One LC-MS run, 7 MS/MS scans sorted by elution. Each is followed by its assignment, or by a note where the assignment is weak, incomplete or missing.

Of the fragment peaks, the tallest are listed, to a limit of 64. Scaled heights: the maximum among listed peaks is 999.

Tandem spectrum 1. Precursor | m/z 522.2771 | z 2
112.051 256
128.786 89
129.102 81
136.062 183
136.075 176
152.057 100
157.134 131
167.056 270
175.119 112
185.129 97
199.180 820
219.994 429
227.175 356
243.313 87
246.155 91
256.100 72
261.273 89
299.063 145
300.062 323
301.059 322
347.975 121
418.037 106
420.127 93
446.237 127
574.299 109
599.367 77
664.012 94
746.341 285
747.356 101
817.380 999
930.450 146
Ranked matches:
1. LLAD[+57.0215]QAEAR 0.90
Ion assignments: 175.119 is y(1)+, 246.155 is y(2)+, 446.237 is y(4)+, 574.299 is y(5)+, 746.341 is y(6)+, 817.380 is y(7)+, 227.175 is b(2)+, 199.180 is a(2)+, 157.134 is int(LA-CO), 185.129 is int(LA)

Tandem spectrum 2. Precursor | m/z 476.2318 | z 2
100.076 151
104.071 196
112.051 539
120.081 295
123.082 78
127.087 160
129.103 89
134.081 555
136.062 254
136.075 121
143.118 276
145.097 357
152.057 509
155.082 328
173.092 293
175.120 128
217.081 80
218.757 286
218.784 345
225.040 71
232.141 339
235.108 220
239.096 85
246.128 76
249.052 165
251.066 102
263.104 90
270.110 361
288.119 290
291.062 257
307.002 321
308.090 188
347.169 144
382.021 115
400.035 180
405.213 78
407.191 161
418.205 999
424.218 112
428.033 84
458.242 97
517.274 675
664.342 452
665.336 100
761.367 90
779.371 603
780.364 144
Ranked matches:
1. ATDFVAD[+57.0215]R 0.75
2. other 0.25
Ion assignments: 175.120 is y(1)+, 347.169 is y(2)+, 418.205 is y(3)+, 517.274 is y(4)+, 664.342 is y(5)+, 779.371 is y(6)+, 173.092 is b(2)+, 288.119 is b(3)+, 155.082 is b(2)-H2O+, 270.110 is b(3)-H2O+, 145.097 is a(2)+, 217.081 is int(TD), 235.108 is int(DF-CO), 263.104 is int(DF), 120.081 is immonium F

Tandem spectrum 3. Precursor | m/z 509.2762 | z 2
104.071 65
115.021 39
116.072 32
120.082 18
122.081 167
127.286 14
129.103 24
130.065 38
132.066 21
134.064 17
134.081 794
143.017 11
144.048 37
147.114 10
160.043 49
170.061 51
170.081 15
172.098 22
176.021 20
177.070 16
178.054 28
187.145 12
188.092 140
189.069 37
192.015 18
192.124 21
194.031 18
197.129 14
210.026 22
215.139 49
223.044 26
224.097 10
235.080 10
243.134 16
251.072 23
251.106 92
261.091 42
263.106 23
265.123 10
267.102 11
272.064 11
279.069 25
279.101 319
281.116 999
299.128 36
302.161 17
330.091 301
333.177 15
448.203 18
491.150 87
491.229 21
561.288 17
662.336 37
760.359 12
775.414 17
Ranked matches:
1. ELLTLDE[+57.0215]K 0.40
2. other 0.60
Ion assignments: 147.114 is y(1)+, 333.177 is y(2)+, 448.203 is y(3)+, 561.288 is y(4)+, 662.336 is y(5)+, 775.414 is y(6)+, 243.134 is b(2)+, 129.103 is y(1)-H2O+, 215.139 is a(2)+

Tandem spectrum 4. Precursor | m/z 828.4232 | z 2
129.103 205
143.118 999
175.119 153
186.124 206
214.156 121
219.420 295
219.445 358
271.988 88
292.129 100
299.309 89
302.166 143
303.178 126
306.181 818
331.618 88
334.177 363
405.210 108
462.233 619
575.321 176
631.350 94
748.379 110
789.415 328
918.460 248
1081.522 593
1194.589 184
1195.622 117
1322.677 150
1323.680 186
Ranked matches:
1. [+57.0215]-IYQIYEGTSQIQR 0.70
2. other 0.30
Ion assignments: 175.119 is y(1)+, 303.178 is y(2)+, 631.350 is y(5)+, 789.415 is y(7)+, 918.460 is y(8)+, 1081.522 is y(9)+, 1194.589 is y(10)+, 1322.677 is y(11)+, 334.177 is b(2)+, 462.233 is b(3)+, 575.321 is b(4)+, 143.118 is a(1)+, 306.181 is a(2)+, 292.129 is int(YQ), 405.210 is int(YQI), 1323.680 is y(11)+ 13C

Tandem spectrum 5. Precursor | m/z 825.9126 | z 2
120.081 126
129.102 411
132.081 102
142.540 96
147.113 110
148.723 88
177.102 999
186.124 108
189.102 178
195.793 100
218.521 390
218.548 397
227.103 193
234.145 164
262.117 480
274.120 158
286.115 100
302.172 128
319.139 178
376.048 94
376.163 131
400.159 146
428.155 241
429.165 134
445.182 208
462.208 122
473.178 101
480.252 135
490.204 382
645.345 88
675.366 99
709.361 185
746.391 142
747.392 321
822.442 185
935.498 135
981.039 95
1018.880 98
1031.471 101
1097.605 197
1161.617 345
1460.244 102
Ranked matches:
1. [+57.0215]-FGGGNPELLTQM[+15.9949]VSK 0.75
2. other 0.25
Ion assignments: 147.113 is y(1)+, 234.145 is y(2)+, 480.252 is y(4)+, 709.361 is y(6)+, 822.442 is y(7)+, 1161.617 is y(10)+, 262.117 is b(2)+, 319.139 is b(3)+, 376.163 is b(4)+, 490.204 is b(5)+, 129.102 is y(1)-H2O+, 473.178 is b(5)-NH3+, 177.102 is a(1)+, 462.208 is a(5)+, 227.103 is int(PE), 286.115 is int(GGGN), 120.081 is immonium F

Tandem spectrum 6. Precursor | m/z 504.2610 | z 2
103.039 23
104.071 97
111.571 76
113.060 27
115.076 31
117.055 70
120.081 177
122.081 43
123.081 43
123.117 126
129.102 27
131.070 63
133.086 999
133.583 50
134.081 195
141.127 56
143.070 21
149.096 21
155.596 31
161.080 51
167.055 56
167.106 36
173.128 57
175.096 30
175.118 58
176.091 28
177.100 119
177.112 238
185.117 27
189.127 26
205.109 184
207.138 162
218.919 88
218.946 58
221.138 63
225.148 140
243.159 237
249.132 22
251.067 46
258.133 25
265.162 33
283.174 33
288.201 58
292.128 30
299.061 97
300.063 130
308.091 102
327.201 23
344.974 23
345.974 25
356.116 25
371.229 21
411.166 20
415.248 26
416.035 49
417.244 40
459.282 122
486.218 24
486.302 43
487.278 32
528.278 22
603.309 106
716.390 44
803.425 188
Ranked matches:
1. GFSLE[+57.0215]ELR 0.70
2. other 0.30
Ion assignments: 175.118 is y(1)+, 288.201 is y(2)+, 417.244 is y(3)+, 603.309 is y(4)+, 716.390 is y(5)+, 803.425 is y(6)+, 292.128 is b(3)+, 177.100 is a(2)+, 120.081 is immonium F

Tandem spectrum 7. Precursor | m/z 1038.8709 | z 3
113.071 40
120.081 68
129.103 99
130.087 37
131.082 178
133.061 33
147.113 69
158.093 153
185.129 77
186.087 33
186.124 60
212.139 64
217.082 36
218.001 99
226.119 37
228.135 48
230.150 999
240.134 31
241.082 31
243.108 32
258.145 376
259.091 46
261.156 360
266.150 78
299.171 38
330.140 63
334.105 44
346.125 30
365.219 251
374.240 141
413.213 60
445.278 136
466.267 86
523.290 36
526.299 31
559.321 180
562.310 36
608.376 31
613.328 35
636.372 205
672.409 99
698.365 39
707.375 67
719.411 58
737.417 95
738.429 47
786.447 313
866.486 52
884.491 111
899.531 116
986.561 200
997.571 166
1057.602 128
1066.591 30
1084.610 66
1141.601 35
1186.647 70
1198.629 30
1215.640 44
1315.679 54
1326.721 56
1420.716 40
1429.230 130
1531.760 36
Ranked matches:
1. [+57.0215]-TVPPAVTGITFLSGGQSEEEASINLNAINK 0.40
2. TVPPAVTGITFLSGGQSE[+57.0215]EEASINLNAINK 0.05
3. other 0.55
The fragments leave the site open.
Ion assignments, taking the likeliest candidate: 147.113 is y(1)+, 261.156 is y(2)+, 131.082 is y(2)++, 374.240 is y(3)+, 445.278 is y(4)+, 559.321 is y(5)+, 672.409 is y(6)+, 786.447 is y(7)+, 899.531 is y(8)+, 986.561 is y(9)+, 1057.602 is y(10)+, 1186.647 is y(11)+, 1315.679 is y(12)+, 1531.760 is y(14)+, 1429.230 is y(28)++, 258.145 is b(2)+, 523.290 is b(5)+, 129.103 is y(1)-H2O+, 130.087 is y(1)-NH3+, 1420.716 is y(28)-NH3++, 240.134 is b(2)-H2O+, 230.150 is a(2)+, 158.093 is int(GQ-CO), 185.129 is int(AI), 186.087 is int(GQ), 217.082 is int(SE), 228.135 is int(IN), 241.082 is int(EE-H2O), 243.108 is int(GGQ), 259.091 is int(EE), 266.150 is int(PPA), 299.171 is int(LNA), 330.140 is int(SGGQ), 346.125 is int(SEE), 365.219 is int(VPPA), 413.213 is int(NLNA), 466.267 is int(PPAVT), 120.081 is immonium F

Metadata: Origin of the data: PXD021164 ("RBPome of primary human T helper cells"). Species: Homo sapiens. The study maps RNA-binding proteins (the RBPome) of primary T helper cells by UV crosslinking followed by oligo-dT RNA interactome capture and orthogonal organic phase separation. This human RNA interactome capture subset compares UV-crosslinked with non-crosslinked CD4+ T cell blasts cultured under TH0 conditions from separate donors, plus one induced regulatory T cell sample. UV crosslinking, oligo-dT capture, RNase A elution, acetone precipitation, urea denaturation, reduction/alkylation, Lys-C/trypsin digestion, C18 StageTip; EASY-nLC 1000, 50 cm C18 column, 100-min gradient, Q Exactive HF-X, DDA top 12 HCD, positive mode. Recorded for this sample: material: CD4+ T helper cells (TH0 culture); treatment: no UV crosslinking; extract: oligo-dT RNA interactome capture eluate, RNase treated. The enzyme used for digestion was trypsin. Frag. method: HCD.